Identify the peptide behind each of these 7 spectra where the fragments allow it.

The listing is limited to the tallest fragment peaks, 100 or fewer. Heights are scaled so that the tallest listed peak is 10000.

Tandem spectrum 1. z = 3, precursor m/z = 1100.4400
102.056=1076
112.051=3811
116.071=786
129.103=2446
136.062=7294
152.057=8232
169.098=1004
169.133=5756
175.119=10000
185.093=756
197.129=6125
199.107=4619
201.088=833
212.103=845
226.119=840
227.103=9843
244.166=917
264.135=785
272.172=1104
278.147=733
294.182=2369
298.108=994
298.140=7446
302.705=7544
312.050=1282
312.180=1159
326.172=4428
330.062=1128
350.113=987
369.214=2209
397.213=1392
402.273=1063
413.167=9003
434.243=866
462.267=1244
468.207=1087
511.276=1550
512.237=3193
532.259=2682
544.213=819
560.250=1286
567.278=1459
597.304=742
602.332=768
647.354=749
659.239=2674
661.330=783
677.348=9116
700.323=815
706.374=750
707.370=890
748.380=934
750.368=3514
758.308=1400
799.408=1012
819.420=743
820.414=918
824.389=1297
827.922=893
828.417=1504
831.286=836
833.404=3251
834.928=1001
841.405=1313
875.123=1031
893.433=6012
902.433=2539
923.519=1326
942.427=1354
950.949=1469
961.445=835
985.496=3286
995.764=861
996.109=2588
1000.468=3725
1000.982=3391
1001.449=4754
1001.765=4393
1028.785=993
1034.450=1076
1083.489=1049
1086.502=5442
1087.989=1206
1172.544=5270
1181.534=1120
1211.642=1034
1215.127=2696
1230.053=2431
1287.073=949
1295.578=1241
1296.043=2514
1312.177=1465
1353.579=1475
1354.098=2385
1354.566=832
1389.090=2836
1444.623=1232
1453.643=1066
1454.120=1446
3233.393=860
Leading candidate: VPEADMDGDGDVDMGGEAARQPS(ph)AAPS(ph)QAHR picked at isotope +2
Match probability: 0.90
Chemical formula: C125H199N41O56P2S2
Cleavages seen: 8 of 30
Measured neutral mass: 3298.298 Da (M+2 peak)
Residues whose order the peaks leave open: V1-P2, M6-D7, G8-S27, Q28-A29
Fragment annotation: y1 at 175.12, y2 at 312.18, y4 at 511.28, b2 at 197.13, b3 at 326.17, b4 at 397.21, b5 at 512.24, b7 at 758.31, y6-H3PO4 at 677.35, y7-H3PO4 at 748.38, y8-H3PO4 at 819.42, y10-H3PO4 at 1083.49, y18-H3PO4 2+ at 942.43, a2 at 169.13, a4 at 369.21, PEA internal at 298.14, PEAD internal at 413.17, PEADM internal at 544.21, PEADMD internal at 659.24, Imm-E at 102.06

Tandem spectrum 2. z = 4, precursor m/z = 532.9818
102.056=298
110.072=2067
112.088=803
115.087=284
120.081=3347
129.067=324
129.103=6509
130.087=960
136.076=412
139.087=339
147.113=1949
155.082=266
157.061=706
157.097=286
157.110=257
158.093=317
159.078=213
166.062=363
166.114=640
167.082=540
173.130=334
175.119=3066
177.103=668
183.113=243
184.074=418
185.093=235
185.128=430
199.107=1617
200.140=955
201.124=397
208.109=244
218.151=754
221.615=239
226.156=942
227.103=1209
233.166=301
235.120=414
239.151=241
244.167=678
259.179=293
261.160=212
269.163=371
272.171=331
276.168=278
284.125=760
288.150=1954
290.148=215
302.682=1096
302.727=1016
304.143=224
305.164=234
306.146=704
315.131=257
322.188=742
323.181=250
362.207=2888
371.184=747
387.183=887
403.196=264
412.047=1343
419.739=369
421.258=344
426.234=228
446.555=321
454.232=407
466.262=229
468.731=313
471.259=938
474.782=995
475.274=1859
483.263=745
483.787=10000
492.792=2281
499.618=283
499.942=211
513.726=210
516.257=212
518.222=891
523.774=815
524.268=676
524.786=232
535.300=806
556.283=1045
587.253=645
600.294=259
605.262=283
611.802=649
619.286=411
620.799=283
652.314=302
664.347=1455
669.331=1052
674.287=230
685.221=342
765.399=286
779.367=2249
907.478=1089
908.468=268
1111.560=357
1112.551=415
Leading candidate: RMT(ph)M(ox)SSPEGFKDENVFR picked at isotope +2
Match probability: 0.65
Runners-up: RMTM(ox)SS(ph)PEGFKDENVFR picked at isotope +2 (0.20); RM(ox)TMS(ph)SPEGFKDENVFR picked at isotope +2 (0.05); RMTM(ox)S(ph)SPEGFKDENVFR picked at isotope +2 (0.05)
Measured neutral mass: 2127.898 Da (M+2 peak)
Fragment annotation, taking the likeliest candidate: y1 at 175.12, y2 at 322.19, y3 at 421.26, y4 at 535.30, y5 at 664.35, y6 at 779.37, y7 at 907.48, y7 2+ at 454.23, y9 at 1111.56, y9 2+ at 556.28, y9 3+ at 371.18, y10 2+ at 620.80, y11 2+ at 669.33, y11 3+ at 446.56, b2 at 288.15, y1-H2O at 157.11, y1-NH3 at 158.09, y2-NH3 at 305.16, y10-H2O 2+ at 611.80, b4-H3PO4 at 518.22, b5-H3PO4 at 605.26, b5-H2O at 685.22, PEG internal at 284.13, Imm-E at 102.06, Imm-R-NH3 at 112.09, Imm-F at 120.08

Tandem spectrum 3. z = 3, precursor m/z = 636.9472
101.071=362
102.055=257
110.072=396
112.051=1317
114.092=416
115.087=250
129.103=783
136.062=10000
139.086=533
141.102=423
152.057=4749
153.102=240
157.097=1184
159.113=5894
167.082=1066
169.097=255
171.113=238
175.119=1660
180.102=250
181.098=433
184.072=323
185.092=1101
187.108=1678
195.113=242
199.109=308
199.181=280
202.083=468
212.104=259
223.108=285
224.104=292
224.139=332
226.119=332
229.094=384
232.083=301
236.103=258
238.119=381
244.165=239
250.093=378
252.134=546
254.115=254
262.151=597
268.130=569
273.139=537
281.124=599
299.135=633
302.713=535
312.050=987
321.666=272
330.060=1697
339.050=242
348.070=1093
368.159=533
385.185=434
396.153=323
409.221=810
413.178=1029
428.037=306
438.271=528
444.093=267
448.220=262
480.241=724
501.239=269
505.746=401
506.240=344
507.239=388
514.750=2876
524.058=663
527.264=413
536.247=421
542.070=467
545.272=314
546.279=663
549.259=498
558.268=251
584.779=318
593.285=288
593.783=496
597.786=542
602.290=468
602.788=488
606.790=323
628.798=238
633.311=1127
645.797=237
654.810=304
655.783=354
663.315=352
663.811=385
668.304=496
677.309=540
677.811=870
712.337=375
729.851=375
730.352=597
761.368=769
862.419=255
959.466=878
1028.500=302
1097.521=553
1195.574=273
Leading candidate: SVPSNNPSS(ph)PTQSHFSR
Match probability: 0.98
Chemical formula: C76H118N25O31P
Cleavages seen: 10 of 16
Measured neutral mass: 1907.820 Da
Termini: one end was not made by the enzyme
Residues whose order the peaks leave open: S1-V2, P3-N6, P7-S9
Fragment annotation: y1 at 175.12, y2 at 262.15, y3 at 409.22, y4 at 546.28, y5 at 633.31, y6 at 761.37, y7 at 862.42, y8 at 959.47, y8 2+ at 480.24, y11 2+ at 655.78, b2 at 187.11, y9-H3PO4 at 1028.50, y9-H3PO4 2+ at 514.75, y10-H3PO4 2+ at 558.27, y11-H3PO4 2+ at 606.79, y12-H3PO4 2+ at 663.81, b2-H2O at 169.10, a2 at 159.11, PSN-H2O internal at 281.12, PSN internal at 299.14, PSNN internal at 413.18, Imm-Q at 101.07, Imm-H at 110.07

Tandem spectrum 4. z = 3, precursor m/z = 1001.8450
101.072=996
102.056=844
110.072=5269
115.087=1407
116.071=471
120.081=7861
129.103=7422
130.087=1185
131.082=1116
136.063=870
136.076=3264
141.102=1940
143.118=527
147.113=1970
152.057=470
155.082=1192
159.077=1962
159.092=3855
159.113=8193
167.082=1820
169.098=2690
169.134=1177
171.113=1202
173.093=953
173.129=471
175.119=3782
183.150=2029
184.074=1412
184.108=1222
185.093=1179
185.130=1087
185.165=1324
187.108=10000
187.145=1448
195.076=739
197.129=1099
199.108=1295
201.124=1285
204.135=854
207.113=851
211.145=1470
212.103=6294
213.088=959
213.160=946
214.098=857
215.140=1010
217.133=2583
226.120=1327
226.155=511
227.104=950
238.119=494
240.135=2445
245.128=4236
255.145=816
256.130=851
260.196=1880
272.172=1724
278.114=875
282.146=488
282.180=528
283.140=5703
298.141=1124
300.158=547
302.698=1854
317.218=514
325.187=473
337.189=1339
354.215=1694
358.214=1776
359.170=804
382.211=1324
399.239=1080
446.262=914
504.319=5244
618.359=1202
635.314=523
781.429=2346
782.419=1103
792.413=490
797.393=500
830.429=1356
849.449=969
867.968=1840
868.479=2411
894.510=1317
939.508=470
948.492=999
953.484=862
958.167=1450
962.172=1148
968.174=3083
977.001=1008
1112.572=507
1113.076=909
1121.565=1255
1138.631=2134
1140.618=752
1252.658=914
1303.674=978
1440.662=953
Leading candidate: SVLPNAVT(ph)TTRTSQDVNPFIYNPFLK picked at isotope +1
Match probability: 0.30
Runners-up: SVLPNAVTTTRTS(ph)QDVNPFIYNPFLK picked at isotope +1 (0.25); SVLPNAVTTTRT(ph)SQDVNPFIYNPFLK picked at isotope +1 (0.10); SVLPNAVTT(ph)TRTSQDVNPFIYNPFLK picked at isotope +1 (0.10)
Measured neutral mass: 3002.513 Da (M+1 peak)
Fragment annotation, taking the likeliest candidate: y1 at 147.11, y2 at 260.20, y3 2+ at 204.14, y4 at 504.32, y5 at 618.36, y6 at 781.43, y7 at 894.51, y9 at 1138.63, y10 at 1252.66, b2 at 187.11, y1-H2O at 129.10, y1-NH3 at 130.09, y19-H3PO4 2+ at 1112.57, b2-H2O at 169.10, b3-H2O at 282.18, a2 at 159.11, PNA internal at 283.14, LPN internal at 325.19, PFI internal at 358.21, NPF internal at 359.17, PNAV internal at 382.21, Imm-Q at 101.07, Imm-F at 120.08, Imm-Y at 136.08, y19-H3PO4 2+ M+1 at 1113.08

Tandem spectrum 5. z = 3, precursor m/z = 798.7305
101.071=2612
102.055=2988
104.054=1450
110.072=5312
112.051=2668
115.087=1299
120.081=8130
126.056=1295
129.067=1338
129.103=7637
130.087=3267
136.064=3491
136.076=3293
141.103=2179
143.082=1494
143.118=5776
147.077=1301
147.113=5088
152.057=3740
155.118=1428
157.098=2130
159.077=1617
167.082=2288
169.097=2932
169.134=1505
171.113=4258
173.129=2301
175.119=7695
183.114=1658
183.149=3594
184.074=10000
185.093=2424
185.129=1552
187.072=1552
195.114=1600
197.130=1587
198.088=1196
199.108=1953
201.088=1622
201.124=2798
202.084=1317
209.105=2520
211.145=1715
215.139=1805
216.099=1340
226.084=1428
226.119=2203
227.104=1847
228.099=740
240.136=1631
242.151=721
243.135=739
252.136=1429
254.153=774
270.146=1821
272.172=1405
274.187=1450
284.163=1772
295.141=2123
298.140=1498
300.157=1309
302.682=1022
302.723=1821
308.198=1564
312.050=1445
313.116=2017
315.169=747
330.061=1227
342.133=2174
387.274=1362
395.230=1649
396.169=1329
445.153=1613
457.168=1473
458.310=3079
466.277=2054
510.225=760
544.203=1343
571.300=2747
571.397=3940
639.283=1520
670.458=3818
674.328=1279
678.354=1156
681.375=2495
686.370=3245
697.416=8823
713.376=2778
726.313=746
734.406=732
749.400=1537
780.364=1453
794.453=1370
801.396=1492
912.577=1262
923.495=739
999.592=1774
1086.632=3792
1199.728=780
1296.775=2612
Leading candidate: DASNSSLSAS(ph)PPLSSNQVIALVR picked at isotope +1
Match probability: 0.60
Runners-up: DASNS(ph)SLSASPPLSSNQVIALVR picked at isotope +1 (0.15); DASNSS(ph)LSASPPLSSNQVIALVR picked at isotope +1 (0.10); DAS(ph)NSSLSASPPLSSNQVIALVR picked at isotope +1 (0.10)
Measured neutral mass: 2393.170 Da (M+1 peak)
Fragment annotation, taking the likeliest candidate: y1 at 175.12, y2 at 274.19, y3 at 387.27, y4 at 458.31, y5 at 571.40, y6 at 670.46, y8 at 912.58, y9 at 999.59, y10 at 1086.63, y11 at 1199.73, y12 at 1296.78, y13 2+ at 697.42, b2 at 187.07, b5-H2O at 457.17, b6-H2O at 544.20, a2 at 159.08, PPL internal at 308.20, PPLS internal at 395.23, Imm-Q at 101.07

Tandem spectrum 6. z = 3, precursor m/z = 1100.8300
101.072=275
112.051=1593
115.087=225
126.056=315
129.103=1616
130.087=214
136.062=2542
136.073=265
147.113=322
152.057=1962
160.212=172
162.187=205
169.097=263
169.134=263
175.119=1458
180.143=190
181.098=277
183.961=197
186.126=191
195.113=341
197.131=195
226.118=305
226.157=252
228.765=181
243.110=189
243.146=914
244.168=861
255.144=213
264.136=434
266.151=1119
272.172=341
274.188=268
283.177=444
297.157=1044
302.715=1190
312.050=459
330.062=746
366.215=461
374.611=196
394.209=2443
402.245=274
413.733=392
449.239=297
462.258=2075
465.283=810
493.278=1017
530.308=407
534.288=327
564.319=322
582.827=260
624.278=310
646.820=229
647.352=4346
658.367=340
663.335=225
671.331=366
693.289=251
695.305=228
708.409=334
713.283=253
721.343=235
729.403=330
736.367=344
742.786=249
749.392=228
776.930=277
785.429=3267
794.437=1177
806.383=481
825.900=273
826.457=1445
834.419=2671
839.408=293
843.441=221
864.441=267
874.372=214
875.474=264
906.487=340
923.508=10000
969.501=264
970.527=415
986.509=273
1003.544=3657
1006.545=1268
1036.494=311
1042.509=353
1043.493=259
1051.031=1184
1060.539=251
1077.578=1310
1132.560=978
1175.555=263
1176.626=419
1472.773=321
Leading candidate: KNS(ph)TLS(ph)ITSNANNQPPAQVAT(ph)PPAQQQVR
Match probability: 0.55
Runners-up: KNST(ph)LS(ph)ITSNANNQPPAQVAT(ph)PPAQQQVR (0.20); KNS(ph)TLSITS(ph)NANNQPPAQVAT(ph)PPAQQQVR (0.10); KNS(ph)TLSIT(ph)SNANNQPPAQVAT(ph)PPAQQQVR (0.05)
Measured neutral mass: 3299.468 Da
Fragment annotation, taking the likeliest candidate: y1 at 175.12, y2 at 274.19, y3 at 402.25, y4 at 530.31, y5 at 658.37, y6 at 729.40, y7 at 826.46, y7 2+ at 413.73, y8 at 923.51, y8 2+ at 462.26, y10 at 1175.56, y15 2+ at 834.42, b2 at 243.15, b5 at 624.28, y8-NH3 at 906.49, y9-H3PO4 at 1006.55, y10-H3PO4 at 1077.58, y15-H3PO4 2+ at 785.43, y15-NH3 2+ at 825.90, b2-NH3 at 226.12, b7-H3PO4 at 806.38, PA internal at 169.10, PP internal at 195.11, NQ internal at 243.11, PPA internal at 266.15, PAQ internal at 297.16, QPPA internal at 394.21, PPAQV internal at 493.28, PPAQVA internal at 564.32, Imm-Q at 101.07

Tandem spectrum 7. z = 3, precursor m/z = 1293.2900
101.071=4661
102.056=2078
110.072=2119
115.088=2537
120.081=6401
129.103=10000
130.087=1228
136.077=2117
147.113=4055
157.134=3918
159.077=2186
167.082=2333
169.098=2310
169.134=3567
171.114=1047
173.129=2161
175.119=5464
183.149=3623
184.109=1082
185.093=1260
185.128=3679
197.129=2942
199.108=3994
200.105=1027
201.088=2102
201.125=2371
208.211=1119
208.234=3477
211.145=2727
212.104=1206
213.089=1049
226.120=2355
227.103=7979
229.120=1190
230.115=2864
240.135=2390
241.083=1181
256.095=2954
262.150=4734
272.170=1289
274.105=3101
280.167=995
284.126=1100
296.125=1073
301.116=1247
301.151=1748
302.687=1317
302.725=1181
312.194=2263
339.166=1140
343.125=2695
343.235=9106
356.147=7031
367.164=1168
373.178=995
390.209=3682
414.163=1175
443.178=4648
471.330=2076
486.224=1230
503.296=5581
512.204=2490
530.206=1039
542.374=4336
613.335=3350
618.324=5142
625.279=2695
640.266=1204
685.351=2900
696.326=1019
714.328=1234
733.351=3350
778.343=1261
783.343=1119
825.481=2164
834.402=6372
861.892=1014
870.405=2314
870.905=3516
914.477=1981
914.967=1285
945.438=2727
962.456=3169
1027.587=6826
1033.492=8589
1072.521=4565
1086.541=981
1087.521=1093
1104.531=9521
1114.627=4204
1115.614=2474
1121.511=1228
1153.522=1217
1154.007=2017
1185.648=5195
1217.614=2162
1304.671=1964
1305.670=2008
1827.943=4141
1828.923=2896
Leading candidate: ASDAS(ph)PEMEQVKGNELAIVPEESSIASPSSVDAKPVK picked at isotope +1
Match probability: 0.90
Chemical formula: C161H267N42O64PS
Cleavages seen: 10 of 36
Measured neutral mass: 3876.848 Da (M+1 peak)
Residues whose order the peaks leave open: A1-S2, A4-V19, P20-I25, P28-D32, P35-V36
Fragment annotation: y1 at 147.11, y3 at 343.24, y4 at 471.33, y5 at 542.37, y10 at 1027.59, y11 at 1114.63, y12 at 1185.65, y18 at 1827.94, y18 2+ at 914.48, b2 at 159.08, b3 at 274.11, y1-H2O at 129.10, y1-NH3 at 130.09, y8-H2O at 825.48, b3-H2O at 256.10, b5-H3PO4 at 414.16, b7-H3PO4 at 640.27, b15-H3PO4 2+ at 778.34, b17-H3PO4 2+ at 870.41, GNE internal at 301.12, PEE internal at 356.15, PEES internal at 443.18, PSSVD internal at 486.22, Imm-Q at 101.07, Imm-E at 102.06, b17-H3PO4 2+ M+1 at 870.91

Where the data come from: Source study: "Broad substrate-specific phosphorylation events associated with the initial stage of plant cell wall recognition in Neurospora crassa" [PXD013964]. Material from Neurospora crassa was analysed. The protease here was trypsin. Tandem mass spectra were obtained on Q Exactive.